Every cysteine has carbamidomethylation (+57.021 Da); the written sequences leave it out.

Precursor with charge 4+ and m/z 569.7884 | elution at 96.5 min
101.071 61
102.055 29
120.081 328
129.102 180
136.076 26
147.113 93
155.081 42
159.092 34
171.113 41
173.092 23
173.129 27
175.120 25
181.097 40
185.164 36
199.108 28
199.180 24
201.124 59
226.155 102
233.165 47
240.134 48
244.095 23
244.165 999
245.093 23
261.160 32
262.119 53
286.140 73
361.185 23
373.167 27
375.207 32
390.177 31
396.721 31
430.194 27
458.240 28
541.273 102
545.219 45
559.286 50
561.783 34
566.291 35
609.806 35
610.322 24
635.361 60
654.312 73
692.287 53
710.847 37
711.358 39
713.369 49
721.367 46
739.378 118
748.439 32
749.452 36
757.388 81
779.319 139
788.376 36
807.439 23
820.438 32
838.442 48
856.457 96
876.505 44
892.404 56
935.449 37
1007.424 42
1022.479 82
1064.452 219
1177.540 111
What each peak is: 147.113 y1 | 244.165 y2 | 788.376 y7 | 935.449 y8 | 1022.479 y9 | 654.312 y12++ | 710.847 y13++ | 559.286 b5 | 757.388 b7 | 856.457 b8 | 129.102 y1-H2O | 226.155 y2-H2O | 240.134 b2-H2O | 541.273 b5-H2O | 739.378 b7-H2O | 838.442 b8-H2O | 102.055 a1 | 155.081 int(GP) | 171.113 int(LG) | 173.129 int(TV-CO) | 181.097 int(PT-H2O) | 199.108 int(PT) | 201.124 int(TV) | 286.140 int(LGD) | 430.194 int(DEKG) | 120.081 imm(F)
Best hit: EKGPFPTVLGDISFDEKGDPK 90%
Modified residues: none; Formula: C103H158N24O34; Calculated monoisotopic mass: 2275.1372 Da; Share of listed intensity explained: 62%; Cleavages seen: 9 of 20; Precursor neutral mass: 2275.124 Da; Stretches of unproven order: E1-F5, P6-T7, G10-I12, D15-D19
Likely also present: FNQIFLMPK (2+), giving 262.119 b2 | 375.207 y3 | 390.177 b3 | 635.361 y5 | 748.439 y6 | 876.505 y7

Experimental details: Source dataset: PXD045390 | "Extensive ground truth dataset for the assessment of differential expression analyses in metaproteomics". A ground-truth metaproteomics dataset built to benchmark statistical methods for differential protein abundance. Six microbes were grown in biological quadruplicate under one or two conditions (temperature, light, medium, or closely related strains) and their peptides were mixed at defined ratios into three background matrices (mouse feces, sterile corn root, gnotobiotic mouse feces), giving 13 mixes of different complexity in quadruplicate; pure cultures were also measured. The peptides result from digestion with trypsin. Setup: Orbitrap Exploris 480, HCD.